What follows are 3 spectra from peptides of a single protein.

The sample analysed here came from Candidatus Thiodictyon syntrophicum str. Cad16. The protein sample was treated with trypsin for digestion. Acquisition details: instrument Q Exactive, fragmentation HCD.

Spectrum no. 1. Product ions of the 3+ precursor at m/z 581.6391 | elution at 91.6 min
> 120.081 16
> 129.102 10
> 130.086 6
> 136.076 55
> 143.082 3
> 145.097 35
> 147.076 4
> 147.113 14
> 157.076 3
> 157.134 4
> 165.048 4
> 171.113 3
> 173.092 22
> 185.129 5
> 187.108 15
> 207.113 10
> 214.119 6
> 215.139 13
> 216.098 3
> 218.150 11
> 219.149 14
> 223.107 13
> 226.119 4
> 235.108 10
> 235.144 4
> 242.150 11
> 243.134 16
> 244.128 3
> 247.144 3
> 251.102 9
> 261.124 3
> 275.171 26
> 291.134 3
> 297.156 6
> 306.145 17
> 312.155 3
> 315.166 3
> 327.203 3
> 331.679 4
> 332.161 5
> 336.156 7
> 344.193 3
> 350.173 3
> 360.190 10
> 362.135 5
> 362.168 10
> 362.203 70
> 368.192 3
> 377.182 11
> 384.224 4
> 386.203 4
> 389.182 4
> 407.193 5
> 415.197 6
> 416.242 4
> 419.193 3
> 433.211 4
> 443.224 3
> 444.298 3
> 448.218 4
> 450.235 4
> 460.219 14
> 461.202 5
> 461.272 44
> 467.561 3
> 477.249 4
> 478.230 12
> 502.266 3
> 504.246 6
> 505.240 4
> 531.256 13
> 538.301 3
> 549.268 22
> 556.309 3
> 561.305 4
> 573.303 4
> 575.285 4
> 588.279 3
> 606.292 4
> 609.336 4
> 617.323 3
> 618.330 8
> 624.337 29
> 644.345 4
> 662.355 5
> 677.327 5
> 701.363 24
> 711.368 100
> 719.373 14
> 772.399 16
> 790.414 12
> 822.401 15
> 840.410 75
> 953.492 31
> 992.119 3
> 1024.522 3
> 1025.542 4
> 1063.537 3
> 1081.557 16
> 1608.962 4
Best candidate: TAYAAALGALESYVSGAK (0.99)
Peak assignments: 129.102: y1-H2O | 130.086: y1-NH3 | 136.076: immonium Y | 143.082: internal-AA | 145.097: a2 | 147.113: y1 | 157.134: internal-AL-CO | 171.113: internal-LG | 173.092: b2 | 185.129: internal-AL | 187.108: internal-VS | 207.113: internal-AY-CO | 214.119: internal-AAA | 215.139: internal-LE-CO | 216.098: internal-SGA | 218.150: y2 | 223.107: internal-SY-CO | 226.119: internal-VSG-H2O | 235.108: internal-AY | 242.150: internal-ALG | 243.134: internal-LE | 244.128: internal-VSG | 251.102: internal-SY | 275.171: y3 | 306.145: internal-AYA | 315.166: internal-VSGA | 327.203: internal-AAAL | 332.161: internal-SYV-H2O | 336.156: b3 | 344.193: y4-H2O | 350.173: internal-SYV | 362.203: y4 | 377.182: internal-AYAA | 389.182: b4-H2O | 407.193: b4 | 450.235: a5 | 460.219: b5-H2O | 461.272: y5 | 477.249: y9++ | 478.230: b5 | 531.256: b6-H2O | 549.268: b6 | 624.337: y6 | 644.345: b7-H2O | 662.355: b7 | 701.363: b8-H2O | 711.368: y7 | 719.373: b8 | 772.399: b9-H2O | 790.414: b9 | 822.401: y8-H2O | 840.410: y8 | 953.492: y9 | 1063.537: y11-H2O | 1081.557: y11

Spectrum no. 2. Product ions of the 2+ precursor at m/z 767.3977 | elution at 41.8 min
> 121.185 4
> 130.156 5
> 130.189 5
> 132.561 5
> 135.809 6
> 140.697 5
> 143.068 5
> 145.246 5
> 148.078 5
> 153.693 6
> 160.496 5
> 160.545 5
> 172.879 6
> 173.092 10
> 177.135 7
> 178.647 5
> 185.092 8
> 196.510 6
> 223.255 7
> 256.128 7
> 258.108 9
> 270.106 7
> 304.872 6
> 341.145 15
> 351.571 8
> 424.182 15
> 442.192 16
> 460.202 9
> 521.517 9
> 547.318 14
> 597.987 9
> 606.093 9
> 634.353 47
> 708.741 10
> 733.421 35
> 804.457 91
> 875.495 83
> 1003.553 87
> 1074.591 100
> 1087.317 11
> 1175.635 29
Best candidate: ADATTAQAAVSTAVTR (0.99)
Peak assignments: 173.092: internal-AT | 258.108: b3 | 341.145: b4-H2O | 442.192: b5-H2O | 460.202: b5 | 547.318: y5 | 634.353: y6 | 733.421: y7 | 804.457: y8 | 875.495: y9 | 1003.553: y10 | 1074.591: y11 | 1175.635: y12

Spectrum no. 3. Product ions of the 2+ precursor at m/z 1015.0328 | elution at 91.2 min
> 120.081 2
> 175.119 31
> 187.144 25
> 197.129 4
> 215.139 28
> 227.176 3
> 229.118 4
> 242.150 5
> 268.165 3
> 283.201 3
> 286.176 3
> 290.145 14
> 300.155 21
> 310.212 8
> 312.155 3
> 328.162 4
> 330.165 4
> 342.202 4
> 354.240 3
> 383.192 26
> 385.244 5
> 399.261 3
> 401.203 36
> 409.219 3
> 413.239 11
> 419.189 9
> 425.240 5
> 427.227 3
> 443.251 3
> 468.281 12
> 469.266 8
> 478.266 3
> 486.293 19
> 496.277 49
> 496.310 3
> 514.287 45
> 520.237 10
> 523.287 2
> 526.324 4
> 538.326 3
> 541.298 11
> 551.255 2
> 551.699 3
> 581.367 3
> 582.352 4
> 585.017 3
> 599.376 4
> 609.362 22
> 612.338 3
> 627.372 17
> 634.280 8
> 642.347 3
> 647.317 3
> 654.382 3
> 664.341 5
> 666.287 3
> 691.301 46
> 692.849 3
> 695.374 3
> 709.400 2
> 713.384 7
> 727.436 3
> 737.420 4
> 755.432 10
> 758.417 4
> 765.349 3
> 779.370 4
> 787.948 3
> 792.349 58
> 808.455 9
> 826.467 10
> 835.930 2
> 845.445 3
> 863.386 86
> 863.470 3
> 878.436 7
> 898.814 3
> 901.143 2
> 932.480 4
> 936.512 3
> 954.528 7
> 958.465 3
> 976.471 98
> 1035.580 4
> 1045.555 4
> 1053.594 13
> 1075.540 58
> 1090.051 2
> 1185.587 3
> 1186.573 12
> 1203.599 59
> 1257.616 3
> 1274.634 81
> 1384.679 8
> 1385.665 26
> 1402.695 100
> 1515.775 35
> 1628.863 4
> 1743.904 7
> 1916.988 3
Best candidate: TLADLIQAQVLATGNTEDR (0.99)
Peak assignments: 175.119: y1 | 187.144: a2 | 197.129: b2-H2O | 215.139: b2 | 227.176: internal-LI | 229.118: internal-DL | 242.150: internal-IQ | 268.165: b3-H2O | 286.176: b3 | 290.145: y2 | 300.155: internal-LAD | 328.162: internal-QAQ | 342.202: internal-DLI | 383.192: b4-H2O | 385.244: internal-VLAT | 401.203: b4 | 413.239: internal-LADL | 419.189: y3 | 486.293: a5 | 496.277: b5-H2O | 514.287: b5 | 520.237: y4 | 599.376: a6 | 609.362: b6-H2O | 627.372: b6 | 634.280: y5 | 691.301: y6 | 692.849: y13-H2O++ | 727.436: a7 | 737.420: b7-H2O | 755.432: b7 | 792.349: y7 | 808.455: b8-H2O | 826.467: b8 | 863.386: y8 | 936.512: b9-H2O | 954.528: b9 | 958.465: y9-H2O | 976.471: y9 | 1035.580: b10-H2O | 1053.594: b10 | 1075.540: y10 | 1185.587: y11-H2O | 1186.573: y11-NH3 | 1203.599: y11 | 1257.616: y12-NH3 | 1274.634: y12 | 1384.679: y13-H2O | 1385.665: y13-NH3 | 1402.695: y13 | 1515.775: y14 | 1628.863: y15 | 1743.904: y16

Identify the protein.
Uncharacterized protein (THSYN_15395, A0A2K8U9C6).

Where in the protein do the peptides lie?
ADATTAQAAVSTAVTR (27-42), TLADLIQAQVLATGNTEDR (206-224), TAYAAALGALESYVSGAK (230-247).

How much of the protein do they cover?
Out of 453 residues, 53; that is 12%.